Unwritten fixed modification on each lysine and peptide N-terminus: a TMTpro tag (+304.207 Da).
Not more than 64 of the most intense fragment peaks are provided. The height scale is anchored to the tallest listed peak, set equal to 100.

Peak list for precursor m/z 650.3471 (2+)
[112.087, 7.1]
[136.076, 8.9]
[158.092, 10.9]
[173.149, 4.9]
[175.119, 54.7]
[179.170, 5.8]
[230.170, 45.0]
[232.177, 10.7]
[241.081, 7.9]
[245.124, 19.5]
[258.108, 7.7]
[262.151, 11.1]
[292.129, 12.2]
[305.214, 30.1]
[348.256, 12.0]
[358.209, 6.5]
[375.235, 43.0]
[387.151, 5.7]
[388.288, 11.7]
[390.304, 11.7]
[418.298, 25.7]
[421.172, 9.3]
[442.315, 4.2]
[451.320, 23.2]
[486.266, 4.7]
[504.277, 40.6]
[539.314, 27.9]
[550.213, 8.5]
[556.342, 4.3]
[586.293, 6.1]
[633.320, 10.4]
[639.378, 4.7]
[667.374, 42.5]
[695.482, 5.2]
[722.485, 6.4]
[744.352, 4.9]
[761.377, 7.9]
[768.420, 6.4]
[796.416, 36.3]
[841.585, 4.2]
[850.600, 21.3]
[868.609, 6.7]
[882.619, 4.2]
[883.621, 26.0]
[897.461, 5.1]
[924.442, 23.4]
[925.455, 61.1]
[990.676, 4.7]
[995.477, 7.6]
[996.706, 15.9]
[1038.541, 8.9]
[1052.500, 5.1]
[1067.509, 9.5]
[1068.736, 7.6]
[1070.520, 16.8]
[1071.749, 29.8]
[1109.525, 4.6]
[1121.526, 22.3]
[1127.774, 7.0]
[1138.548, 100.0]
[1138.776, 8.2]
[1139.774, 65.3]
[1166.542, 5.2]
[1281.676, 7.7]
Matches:
1) AYQEELSR: 99%
Theoretical neutral mass: 1298.6791 Da
Precursor mass error: +0.4 ppm
Matched intensity: 49%
Bond coverage: 7 of 7
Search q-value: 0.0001
Protein: TRIO and F-actin-binding protein (Triobp, Q99KW3)
Position in protein: 1815-1822
Organism: Mus musculus
Order not shown by the fragments: none
Fragment matches:
112.087: immonium R-17
136.076: immonium Y
158.092: y1-17
175.119: y1
245.124: y2-17
258.108: int QE
262.151: y2
292.129: int YQ
305.214: tag ion
348.256: a1
358.209: y3-17
375.235: y3
387.151: int QEE
421.172: int YQE
486.266: y4-18
504.277: y4
539.314: b2
550.213: int YQEE
633.320: y5
639.378: a3
667.374: b3
744.352: y6-17
761.377: y6
768.420: a4
796.416: b4
897.461: a5
924.442: y7
925.455: b5
1038.541: b6

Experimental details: The sample was obtained from Mus musculus. Sample details: strain: C57BL/6J; genotype: wild type; mixed in run: ages 6, 15, 24 and 30 months. The proteins had been digested by trypsin. Source instrument: Orbitrap Fusion Lumos.